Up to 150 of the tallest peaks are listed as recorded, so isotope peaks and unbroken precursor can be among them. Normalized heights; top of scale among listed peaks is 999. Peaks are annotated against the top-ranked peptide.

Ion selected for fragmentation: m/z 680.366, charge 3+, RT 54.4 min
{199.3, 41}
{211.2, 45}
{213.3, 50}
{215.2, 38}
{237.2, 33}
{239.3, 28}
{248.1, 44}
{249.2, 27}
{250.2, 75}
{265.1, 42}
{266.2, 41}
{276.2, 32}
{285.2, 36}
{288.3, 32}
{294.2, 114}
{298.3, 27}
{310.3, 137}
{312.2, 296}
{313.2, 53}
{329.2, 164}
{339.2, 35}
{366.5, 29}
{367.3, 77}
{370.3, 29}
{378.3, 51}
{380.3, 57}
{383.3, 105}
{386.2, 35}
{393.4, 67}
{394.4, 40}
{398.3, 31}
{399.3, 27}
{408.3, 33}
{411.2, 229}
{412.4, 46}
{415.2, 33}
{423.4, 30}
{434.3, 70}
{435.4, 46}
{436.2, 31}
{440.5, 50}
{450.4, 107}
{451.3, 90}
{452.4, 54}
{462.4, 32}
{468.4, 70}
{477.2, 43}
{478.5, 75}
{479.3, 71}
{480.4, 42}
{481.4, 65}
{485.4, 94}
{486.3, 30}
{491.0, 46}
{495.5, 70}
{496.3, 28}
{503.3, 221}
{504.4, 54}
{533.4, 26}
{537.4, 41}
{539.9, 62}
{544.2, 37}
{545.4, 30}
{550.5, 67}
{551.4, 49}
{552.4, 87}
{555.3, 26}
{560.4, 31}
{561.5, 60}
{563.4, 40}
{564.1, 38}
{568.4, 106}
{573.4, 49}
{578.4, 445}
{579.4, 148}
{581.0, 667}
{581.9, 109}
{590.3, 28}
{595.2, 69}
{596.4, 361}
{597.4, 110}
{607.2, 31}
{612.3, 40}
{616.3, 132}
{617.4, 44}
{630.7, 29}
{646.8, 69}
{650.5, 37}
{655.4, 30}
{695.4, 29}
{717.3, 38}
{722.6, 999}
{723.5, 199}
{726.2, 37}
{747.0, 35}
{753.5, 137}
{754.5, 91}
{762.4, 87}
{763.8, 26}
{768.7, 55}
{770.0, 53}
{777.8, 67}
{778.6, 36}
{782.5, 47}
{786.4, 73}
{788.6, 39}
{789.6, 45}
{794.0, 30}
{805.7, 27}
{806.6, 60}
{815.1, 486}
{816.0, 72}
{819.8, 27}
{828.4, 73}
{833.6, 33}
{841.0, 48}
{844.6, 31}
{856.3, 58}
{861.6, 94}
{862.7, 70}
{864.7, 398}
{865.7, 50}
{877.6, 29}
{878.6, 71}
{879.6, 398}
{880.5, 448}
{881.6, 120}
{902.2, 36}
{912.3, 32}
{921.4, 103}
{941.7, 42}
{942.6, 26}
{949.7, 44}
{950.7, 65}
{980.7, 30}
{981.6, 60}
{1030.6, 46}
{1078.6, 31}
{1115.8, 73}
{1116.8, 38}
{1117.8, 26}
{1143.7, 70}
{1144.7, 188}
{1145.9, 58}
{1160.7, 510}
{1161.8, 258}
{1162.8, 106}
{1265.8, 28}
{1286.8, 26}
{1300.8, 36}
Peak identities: 329.2 is y3, 503.3 is y4, 616.3 is y5, 753.5 is y6, 1160.7 is y11, 581.0 is y11 2+, 722.6 is y14 2+, 815.1 is y16 2+, 864.7 is y17 2+, 921.4 is y18 2+, 199.3 is b2, 312.2 is b3, 411.2 is b4, 468.4 is b5, 596.4 is b6, 879.6 is b9, 1286.8 is b14, 294.2 is b3-H2O, 450.4 is b5-H2O, 578.4 is b6-H2O, 762.4 is b8-H2O, 861.6 is b9-H2O, 383.3 is a4, 568.4 is a6, 412.4 is b4 iso1, 504.4 is y4 iso1, 579.4 is b6-H2O iso1, 597.4 is b6 iso1, 617.4 is y5 iso1, 1161.8 is y11 iso1
Sequences that fit:
1. TPIVGQPSVPGGPVHLC[Propionamide]PGR | 90%
Modifications: propionamide on C17
Chemical formula: C90H147N27O25S
Theoretical neutral mass: 2038.0782 Da
Backbone bonds with an ion: 10 of 19
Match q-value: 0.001

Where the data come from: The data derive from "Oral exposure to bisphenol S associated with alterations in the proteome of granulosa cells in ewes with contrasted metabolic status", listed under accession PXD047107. Organism(s): Ovis aries. The digestion used trypsin. Spectra from LTQ Orbitrap Velos. Low-resolution MS/MS; allow 0.5 m/z on fragment masses.